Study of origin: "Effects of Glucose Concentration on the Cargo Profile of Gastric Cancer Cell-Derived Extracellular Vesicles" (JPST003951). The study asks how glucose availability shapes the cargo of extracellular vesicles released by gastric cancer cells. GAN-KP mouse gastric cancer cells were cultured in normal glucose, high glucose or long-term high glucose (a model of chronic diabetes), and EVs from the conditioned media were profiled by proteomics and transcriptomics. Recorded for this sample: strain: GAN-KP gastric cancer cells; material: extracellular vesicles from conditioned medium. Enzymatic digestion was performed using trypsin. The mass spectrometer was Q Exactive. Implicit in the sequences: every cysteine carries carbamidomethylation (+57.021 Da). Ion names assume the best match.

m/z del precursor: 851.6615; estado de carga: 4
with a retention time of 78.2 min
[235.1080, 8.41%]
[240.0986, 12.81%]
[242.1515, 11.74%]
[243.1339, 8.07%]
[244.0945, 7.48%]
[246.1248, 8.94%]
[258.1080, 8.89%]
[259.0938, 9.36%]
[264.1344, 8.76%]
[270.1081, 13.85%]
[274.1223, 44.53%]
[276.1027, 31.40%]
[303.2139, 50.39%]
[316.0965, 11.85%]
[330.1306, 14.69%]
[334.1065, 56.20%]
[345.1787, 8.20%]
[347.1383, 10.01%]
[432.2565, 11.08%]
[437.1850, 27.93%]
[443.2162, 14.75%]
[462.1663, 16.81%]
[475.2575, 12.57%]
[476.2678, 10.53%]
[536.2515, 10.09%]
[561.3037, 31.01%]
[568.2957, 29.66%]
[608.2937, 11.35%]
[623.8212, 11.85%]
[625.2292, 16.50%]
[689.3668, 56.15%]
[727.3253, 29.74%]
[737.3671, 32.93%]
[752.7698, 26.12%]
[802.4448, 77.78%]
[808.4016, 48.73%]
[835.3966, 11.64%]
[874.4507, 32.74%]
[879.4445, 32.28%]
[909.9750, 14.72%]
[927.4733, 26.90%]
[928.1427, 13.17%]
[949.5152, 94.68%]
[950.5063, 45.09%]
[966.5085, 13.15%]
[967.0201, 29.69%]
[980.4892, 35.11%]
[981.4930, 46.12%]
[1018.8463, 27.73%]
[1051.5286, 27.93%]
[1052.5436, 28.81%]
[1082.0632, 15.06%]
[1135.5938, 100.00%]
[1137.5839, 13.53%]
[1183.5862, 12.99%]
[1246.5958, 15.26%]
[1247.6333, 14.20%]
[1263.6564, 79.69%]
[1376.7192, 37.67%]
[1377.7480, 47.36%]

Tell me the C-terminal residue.
R = arginine.

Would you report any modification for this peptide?
Yes, namely oxidation on M3.

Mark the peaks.
1135.5938 [y8] | 949.5152 [y7] | 1263.6564 [y9] | 802.4448 [y6] | 334.1065 [b3] | 689.3668 [y5] | 303.2139 [y2] | 981.4930 [y24³⁺] | 1376.7192 [y10] | 874.4507 [y13²⁺] | 276.1027 [internal-M(ox)Q] | 561.3037 [y4] | 568.2957 [y8²⁺] | 462.1663 [b4] | 625.2292 [b5] | 443.2162 [internal-ELAE] | 909.9750 [y14²⁺] | 330.1306 [internal-AEE] | 270.1081 [b3-CH4SO] | 966.5085 [y15²⁺] | 240.0986 [internal-QE-H2O] | 475.2575 [y7²⁺] | 623.8212 [y9-NH3²⁺] | 316.0965 [b3-H2O] | 242.1515 [internal-LQ] | 432.2565 [y3] | 347.1383 [internal-AM(ox)Q] | 259.0938 [internal-EE] | 258.1080 [internal-QE] | 235.1080 [internal-YA] | 345.1787 [y5²⁺] | 243.1339 [internal-EL]

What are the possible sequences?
{"DAM(ox)QYASESKDTELAEELLQWFLQEEKR": "99%"}

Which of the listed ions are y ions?
y2, y3, y4, y5, y6, y7, y8, y9, y10, y13, y14, y15 and y24.

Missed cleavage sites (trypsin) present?
2: after K10 and K27.

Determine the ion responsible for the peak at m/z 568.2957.
The peak at m/z 568.2957 is assigned to y8²⁺, which represents the last 8 residues (WFLQEEKR), charge 2+.